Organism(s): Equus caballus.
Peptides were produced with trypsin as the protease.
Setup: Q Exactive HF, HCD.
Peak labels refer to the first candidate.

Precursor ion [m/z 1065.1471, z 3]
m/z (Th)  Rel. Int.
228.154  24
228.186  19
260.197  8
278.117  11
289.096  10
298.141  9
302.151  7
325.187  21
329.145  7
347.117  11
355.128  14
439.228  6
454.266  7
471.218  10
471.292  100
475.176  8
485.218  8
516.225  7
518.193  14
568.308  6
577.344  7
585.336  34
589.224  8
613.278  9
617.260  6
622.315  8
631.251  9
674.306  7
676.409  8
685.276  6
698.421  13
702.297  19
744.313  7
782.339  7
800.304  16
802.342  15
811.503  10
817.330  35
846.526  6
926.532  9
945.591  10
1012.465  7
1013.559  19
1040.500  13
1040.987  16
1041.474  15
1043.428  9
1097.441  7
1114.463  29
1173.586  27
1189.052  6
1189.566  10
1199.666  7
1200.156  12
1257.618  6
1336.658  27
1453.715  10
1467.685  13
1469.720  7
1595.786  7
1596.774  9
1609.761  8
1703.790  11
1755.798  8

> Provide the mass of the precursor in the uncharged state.
3192.419 Da; that is (m/z − 1.00728) times 3.

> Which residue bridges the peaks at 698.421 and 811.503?
Here the gap is 113.082, a match for leucine or isoleucine (L/I) with its residue mass of 113.084.

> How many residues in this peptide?
Residue count: 26.

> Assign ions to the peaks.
[(260.197, "y2 +LK"), (471.292, "y4 +PN"), (585.336, "y5 +N"), (698.421, "y6 +L"), (811.503, "y7 +L"), (926.532, "y8 +D"), (1013.559, "y9 +S"), (1173.586, "y10 +C[+57.0215]"), (1336.658, "y11 +Y"), (1467.685, "y12 +M"), (1755.798, "y14 +C[+57.0215]Q"), (1040.500, "y17++ +PNL"), (1189.052, "y20++ +PEA"), (347.117, "b2 +WC[+57.0215]"), (475.176, "b3 +Q"), (589.224, "b4 +N"), (702.297, "b5 +L"), (817.330, "b6 +D"), (1043.428, "b8 +PE"), (1114.463, "b9 +A"), (454.266, "y4-NH3"), (568.308, "y5-NH3"), (685.276, "b5-NH3"), (800.304, "b6-NH3"), (1097.441, "b9-NH3"), (674.306, "a5"), (289.096, "internal C[+57.0215]Q"), (298.141, "internal PEA"), (325.187, "internal PNL"), (439.228, "internal LNPN"), (471.218, "internal QNLD"), (485.218, "internal PNLC[+57.0215]"), (516.225, "internal C[+57.0215]QNL"), (613.278, "internal PNLC[+57.0215]Q"), (744.313, "internal PNLC[+57.0215]QM")]

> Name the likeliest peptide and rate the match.
WC[+57.0215]QNLDPEAPNLC[+57.0215]QMYC[+57.0215]SDLLNPNLK
Assignment confidence: very strong, 99%

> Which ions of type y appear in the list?
y2, y4, y5, y6, y7, y8, y9, y10, y11, y12, y14, y17 and y20.

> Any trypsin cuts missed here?
None.